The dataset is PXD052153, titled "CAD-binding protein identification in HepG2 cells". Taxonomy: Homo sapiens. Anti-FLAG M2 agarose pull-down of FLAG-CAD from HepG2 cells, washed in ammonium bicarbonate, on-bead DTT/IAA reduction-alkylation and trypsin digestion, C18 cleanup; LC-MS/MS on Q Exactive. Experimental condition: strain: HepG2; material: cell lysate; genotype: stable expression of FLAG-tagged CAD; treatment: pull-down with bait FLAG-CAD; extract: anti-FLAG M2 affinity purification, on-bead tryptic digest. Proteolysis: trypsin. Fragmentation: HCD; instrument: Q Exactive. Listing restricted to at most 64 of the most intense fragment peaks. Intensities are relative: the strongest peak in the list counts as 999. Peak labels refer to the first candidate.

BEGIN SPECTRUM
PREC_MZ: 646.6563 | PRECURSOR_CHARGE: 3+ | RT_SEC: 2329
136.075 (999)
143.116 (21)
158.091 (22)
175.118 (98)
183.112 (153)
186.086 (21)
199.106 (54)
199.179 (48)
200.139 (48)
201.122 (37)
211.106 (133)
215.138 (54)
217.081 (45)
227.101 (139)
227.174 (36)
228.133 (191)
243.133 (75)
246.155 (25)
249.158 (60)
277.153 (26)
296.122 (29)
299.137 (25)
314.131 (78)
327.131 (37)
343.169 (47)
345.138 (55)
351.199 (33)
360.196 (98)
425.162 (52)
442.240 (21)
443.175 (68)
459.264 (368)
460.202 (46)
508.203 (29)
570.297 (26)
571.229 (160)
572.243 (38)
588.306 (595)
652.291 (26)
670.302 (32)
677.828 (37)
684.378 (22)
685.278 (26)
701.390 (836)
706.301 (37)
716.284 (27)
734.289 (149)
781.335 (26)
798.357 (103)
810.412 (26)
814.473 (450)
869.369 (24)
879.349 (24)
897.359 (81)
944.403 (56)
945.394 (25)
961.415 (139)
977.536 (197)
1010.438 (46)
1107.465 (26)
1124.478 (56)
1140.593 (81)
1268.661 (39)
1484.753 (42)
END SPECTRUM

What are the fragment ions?
136.08 = Imm-Y, 701.39 = y_6, 588.31 = y_5, 814.47 = y_7, 459.26 = y_4, 977.54 = y_8, 228.13 = b_2, 571.23 = internal-PESEQ, 734.29 = internal-PESEQY, 227.10 = internal-PE, 961.42 = b_8, 211.11 = b_2-NH3, 798.36 = b_7, 175.12 = y_1, 360.20 = y_3, 1140.59 = y_9, 314.13 = internal-PES, 243.13 = internal-IE, 443.18 = internal-PESE, 249.16 = internal-YI-CO, 1124.48 = b_9, 345.14 = internal-SEQ, 199.11 = internal-PE-CO, 215.14 = internal-IE-CO, 199.18 = internal-II-CO, 200.14 = a_2, 343.17 = y_3-NH3, 217.08 = internal-ES, 1268.66 = y_10, 327.13 = internal-YY, 227.17 = internal-II, 351.20 = y_6++, 670.30 = b_6, 296.12 = internal-PES-H2O, 508.20 = internal-SEQY, 652.29 = b_6-H2O, 277.15 = internal-YI, 781.34 = b_7-NH3, 570.30 = y_5-H2O, 1107.47 = b_9-NH3, 246.16 = y_2, 299.14 = internal-YY-CO, 158.09 = y_1-NH3, 442.24 = y_4-NH3, 186.09 = internal-NA

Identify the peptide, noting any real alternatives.
LNPESEQYYIIEVNAR
Certainty: 99%

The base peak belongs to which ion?
The ion Imm-Y accounts for m/z 136.075: the immonium ion of tyrosine.

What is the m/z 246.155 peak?
That's y_2 at m/z 246.155, in other words the last 2 residues (AR), charge 1+.

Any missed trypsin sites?
No.

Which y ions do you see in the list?
y1, y2, y3, y4, y5, y6, y7, y8, y9 and y10.